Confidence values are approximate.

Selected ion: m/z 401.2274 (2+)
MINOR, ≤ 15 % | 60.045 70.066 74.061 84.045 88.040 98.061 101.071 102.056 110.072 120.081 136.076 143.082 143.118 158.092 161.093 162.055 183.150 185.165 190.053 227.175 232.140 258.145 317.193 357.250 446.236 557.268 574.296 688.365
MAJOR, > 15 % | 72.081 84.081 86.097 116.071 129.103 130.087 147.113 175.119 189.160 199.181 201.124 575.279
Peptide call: LLEEAAR
How sure: almost certain
Modifications: none
Molecular formula: C34H60N10O12
Backbone bonds with an ion: 5 of 6
Protein match: Mitochondrial import receptor subunit tomm-70 (tomm-70, Q02335)
Residues: 454-460
Protein's organism: Caenorhabditis elegans
Order taken from the database: none
Explained peaks:
y(1)	175.119
y(3)	317.193
y(4)	446.236
y(5)	575.279
y(6)	688.365
b(2)	227.175
y(1)-NH3	158.092
y(5)-H2O	557.268
a(2)	199.181
E-H2O immonium	84.045
L/I immonium	86.097
E immonium	102.056

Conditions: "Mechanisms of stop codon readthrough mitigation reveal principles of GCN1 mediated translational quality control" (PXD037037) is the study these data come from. Organisms in this study: Caenorhabditis elegans and Homo sapiens. Digested with trypsin. Peptides were fragmented with HCD and the spectra were recorded on Q Exactive HF.